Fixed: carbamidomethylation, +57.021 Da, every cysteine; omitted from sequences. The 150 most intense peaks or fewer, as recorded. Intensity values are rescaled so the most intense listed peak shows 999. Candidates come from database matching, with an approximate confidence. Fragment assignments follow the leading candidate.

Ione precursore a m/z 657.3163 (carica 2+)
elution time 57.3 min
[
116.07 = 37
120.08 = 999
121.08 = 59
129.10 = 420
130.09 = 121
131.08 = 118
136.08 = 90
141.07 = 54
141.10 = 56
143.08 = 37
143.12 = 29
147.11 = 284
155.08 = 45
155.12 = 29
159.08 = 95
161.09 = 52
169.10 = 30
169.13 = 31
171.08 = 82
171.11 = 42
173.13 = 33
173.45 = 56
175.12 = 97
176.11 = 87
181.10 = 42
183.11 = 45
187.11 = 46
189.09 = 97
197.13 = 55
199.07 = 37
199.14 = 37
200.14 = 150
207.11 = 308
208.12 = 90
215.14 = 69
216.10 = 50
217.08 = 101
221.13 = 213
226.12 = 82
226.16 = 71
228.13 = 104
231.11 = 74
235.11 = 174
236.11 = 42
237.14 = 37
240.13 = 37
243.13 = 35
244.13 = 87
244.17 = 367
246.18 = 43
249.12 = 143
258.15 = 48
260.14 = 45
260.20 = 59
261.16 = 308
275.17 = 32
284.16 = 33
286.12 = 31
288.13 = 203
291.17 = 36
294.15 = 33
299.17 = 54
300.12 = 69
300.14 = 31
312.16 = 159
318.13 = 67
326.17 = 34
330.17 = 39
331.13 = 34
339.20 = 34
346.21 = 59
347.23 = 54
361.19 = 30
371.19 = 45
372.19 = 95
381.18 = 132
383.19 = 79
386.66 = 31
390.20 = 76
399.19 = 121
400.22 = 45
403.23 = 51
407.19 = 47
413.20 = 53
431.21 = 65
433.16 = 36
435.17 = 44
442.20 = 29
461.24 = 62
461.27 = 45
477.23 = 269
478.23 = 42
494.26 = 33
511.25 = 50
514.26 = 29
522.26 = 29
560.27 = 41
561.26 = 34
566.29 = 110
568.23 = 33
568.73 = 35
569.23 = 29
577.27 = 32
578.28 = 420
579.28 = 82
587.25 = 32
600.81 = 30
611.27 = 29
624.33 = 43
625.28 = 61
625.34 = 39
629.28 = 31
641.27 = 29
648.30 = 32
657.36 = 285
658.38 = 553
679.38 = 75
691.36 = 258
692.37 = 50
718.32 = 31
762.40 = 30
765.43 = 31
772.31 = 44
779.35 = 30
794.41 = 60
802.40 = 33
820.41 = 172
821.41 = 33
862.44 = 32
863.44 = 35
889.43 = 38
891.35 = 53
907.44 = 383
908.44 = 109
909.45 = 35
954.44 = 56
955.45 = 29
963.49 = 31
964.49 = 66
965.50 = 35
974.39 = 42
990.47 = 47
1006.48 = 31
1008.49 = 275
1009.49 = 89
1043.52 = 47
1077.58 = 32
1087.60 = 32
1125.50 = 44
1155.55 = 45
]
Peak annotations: immonium F = 120.08, immonium F+i = 121.08, y1-18 = 129.10, y1-17 = 130.09, a2 = 131.08, b2-18 = 141.07, y1 = 147.11, b2 = 159.08, int TS-28 = 161.09, int TS-18 = 171.08, int TS = 189.09, int IT-18 = 197.13, int SE-18 = 199.07, int IT = 215.14, int SE = 217.08, int TF-28 = 221.13, int TF-18 = 231.11, int EI = 243.13, y2-17 = 244.13, int TF = 249.12, y2 = 261.16, b3-18 = 288.13, int TSE-18 = 300.12, int SEI-18 = 312.16, int TSE = 318.13, int SEI = 330.17, int SEN = 331.13, y3-18 = 372.19, y3 = 390.20, b4 = 407.19, int TSEI = 431.21, y4 = 477.23, y4+i = 478.23, y5-18 = 560.27, y5-17 = 561.26, y5 = 578.28, y5+i = 579.28, y6 = 691.36, y6+i = 692.37, y7-18 = 802.40, y7 = 820.41, y7+i = 821.41, y8-18 = 889.43, y8 = 907.44, y8+i = 908.44, y8+2i = 909.45, y9-18 = 990.47, y9 = 1008.49, y9+i = 1009.49, y10 = 1155.55
First choice: GTFTSEITSENK
ID confidence: 99%
Next best: none in contention
Monoisotopic mass: 1312.6147 Da
Precursor error: +2.6 ppm
Explained intensity: 52%
Bond coverage: 10 of 11
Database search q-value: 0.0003
Species: Fusobacterium nucleatum
Residues whose order the peaks leave open: G1-T2
Likely also present: SFITTHYSQVK, 2+, precursor 655.84. Ions: b2 = 235.11, y2 = 246.18, y4 = 461.27, y5 = 624.33, y7 = 862.44, y8 = 963.49

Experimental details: Source organism: Fusobacterium nucleatum subsp. nucleatum ATCC 23726. Conditions of this sample: strain: ATCC 23726; material: cells; genome: NZ_CP028109.1. Proteins were digested with trypsin. MS instrument: Orbitrap Fusion | fragmentation: HCD.